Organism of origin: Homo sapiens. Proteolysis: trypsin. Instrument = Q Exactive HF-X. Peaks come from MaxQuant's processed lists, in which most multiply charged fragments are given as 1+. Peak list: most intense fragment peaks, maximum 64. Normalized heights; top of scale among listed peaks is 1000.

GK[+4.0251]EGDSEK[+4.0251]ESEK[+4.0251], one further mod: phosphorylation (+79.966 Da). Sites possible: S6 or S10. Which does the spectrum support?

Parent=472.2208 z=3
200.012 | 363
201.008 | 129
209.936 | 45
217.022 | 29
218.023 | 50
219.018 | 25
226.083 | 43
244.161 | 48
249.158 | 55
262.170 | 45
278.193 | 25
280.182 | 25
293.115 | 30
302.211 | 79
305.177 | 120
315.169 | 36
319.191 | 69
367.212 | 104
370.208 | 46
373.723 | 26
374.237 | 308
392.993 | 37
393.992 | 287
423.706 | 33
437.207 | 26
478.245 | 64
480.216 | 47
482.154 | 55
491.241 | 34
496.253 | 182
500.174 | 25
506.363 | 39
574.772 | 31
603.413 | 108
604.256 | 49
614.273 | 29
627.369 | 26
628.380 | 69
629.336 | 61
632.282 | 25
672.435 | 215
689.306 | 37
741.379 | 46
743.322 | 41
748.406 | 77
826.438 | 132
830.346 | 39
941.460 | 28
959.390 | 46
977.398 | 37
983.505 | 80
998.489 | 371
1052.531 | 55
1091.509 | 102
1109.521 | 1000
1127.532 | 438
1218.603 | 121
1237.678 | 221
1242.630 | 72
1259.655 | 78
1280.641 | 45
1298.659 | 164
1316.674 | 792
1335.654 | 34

The position is S6, as in GK[+4.0251]EGDS[+79.9663]EK[+4.0251]ESEK[+4.0251]. The observation of y3 at 367.212, y4 at 496.253 and y5 at 628.380 is consistent with S6 and inconsistent with S10.

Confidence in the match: 99%
What each peak is:
- 262.170: y2-H2O
- 280.182: y2
- 319.191: b3
- 367.212: y3
- 370.208: y6-H2O 2+
- 478.245: y4-H2O
- 491.241: b5
- 496.253: y4
- 604.256: y10-H2O 2+
- 628.380: y5
- 689.306: b7-H3PO4
- 826.438: y7-H3PO4
- 941.460: y8-H3PO4
- 998.489: y9-H3PO4
- 1127.532: y10-H3PO4
- 1259.655: y11-H3PO4